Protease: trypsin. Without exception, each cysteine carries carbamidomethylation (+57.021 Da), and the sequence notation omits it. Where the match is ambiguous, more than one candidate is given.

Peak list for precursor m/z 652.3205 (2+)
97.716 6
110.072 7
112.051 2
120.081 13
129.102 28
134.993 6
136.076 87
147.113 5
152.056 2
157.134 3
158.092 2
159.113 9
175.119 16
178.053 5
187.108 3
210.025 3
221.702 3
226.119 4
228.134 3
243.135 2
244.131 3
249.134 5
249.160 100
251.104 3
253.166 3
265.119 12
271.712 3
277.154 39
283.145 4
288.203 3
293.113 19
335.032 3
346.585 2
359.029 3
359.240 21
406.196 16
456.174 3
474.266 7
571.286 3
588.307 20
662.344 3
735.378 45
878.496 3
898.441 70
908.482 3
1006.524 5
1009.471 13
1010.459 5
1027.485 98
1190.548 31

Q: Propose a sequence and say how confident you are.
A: IYEYFNDALR
Reliability: almost certain, 99%

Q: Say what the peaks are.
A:
| m/z | ion |
|---|---|
| 120.08 | imm. F |
| 136.08 | imm. Y |
| 158.09 | y1-NH3 |
| 175.12 | y1 |
| 249.16 | a2 |
| 265.12 | internal YE-CO |
| 277.15 | b2 |
| 288.20 | y2 |
| 293.11 | internal YE |
| 359.24 | y3 |
| 406.20 | b3 |
| 456.17 | internal YEY |
| 474.27 | y4 |
| 571.29 | y5-NH3 |
| 588.31 | y5 |
| 735.38 | y6 |
| 898.44 | y7 |
| 1009.47 | y8-H2O |
| 1010.46 | y8-NH3 |
| 1027.49 | y8 |
| 1190.55 | y9 |

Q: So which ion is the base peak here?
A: At m/z 249.160 the ion is a2, which denotes the first 2 residues (IY), charge 1+, minus CO.